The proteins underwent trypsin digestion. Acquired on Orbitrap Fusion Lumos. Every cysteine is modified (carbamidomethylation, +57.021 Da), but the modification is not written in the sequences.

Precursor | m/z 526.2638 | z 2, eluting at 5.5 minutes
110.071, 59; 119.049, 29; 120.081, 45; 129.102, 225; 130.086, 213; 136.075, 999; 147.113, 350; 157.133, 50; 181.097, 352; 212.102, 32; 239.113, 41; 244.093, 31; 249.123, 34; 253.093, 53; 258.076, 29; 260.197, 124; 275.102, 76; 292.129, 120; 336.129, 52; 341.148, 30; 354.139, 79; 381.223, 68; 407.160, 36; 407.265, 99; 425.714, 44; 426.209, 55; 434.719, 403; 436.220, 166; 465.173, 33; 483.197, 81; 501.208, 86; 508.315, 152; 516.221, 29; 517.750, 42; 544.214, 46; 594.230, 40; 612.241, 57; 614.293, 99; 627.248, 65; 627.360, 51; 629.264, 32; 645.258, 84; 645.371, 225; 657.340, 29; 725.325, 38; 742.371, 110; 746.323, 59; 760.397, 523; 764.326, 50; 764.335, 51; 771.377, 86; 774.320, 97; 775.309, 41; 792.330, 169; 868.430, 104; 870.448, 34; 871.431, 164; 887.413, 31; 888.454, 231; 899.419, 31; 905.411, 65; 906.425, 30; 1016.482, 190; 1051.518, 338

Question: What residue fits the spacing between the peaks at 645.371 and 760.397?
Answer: Peak-to-peak difference 115.026; matches aspartate (D), residue mass 115.027.

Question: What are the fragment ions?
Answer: [(110.071, "imm. H"), (120.081, "imm. F"), (129.102, "y(1)-H2O"), (130.086, "y(1)-NH3"), (136.075, "imm. Y"), (147.113, "y(1)"), (239.113, "int(HT)"), (244.093, "int(QD)"), (249.123, "int(TF)"), (253.093, "int(DH)"), (260.197, "y(2)"), (275.102, "b(2)-NH3"), (292.129, "b(2)"), (336.129, "int(DHT-H2O)"), (354.139, "int(DHT)"), (407.160, "b(3)"), (407.265, "y(3)"), (436.220, "y(7)-NH3^2"), (501.208, "int(DHTF)"), (508.315, "y(4)"), (516.221, "a(4)"), (517.750, "parent-NH3^2"), (544.214, "b(4)"), (627.248, "b(5)-H2O"), (627.360, "y(5)-H2O"), (645.258, "b(5)"), (645.371, "y(5)"), (760.397, "y(6)"), (764.335, "a(6)"), (774.320, "b(6)-H2O"), (775.309, "b(6)-NH3"), (792.330, "b(6)"), (870.448, "y(7)-H2O"), (871.431, "y(7)-NH3"), (888.454, "y(7)"), (905.411, "b(7)"), (1051.518, "parent")]

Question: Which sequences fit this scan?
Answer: YQDHTFLK (confidence 99%)

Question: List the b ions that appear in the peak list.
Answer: b2, b3, b4, b5, b6 and b7.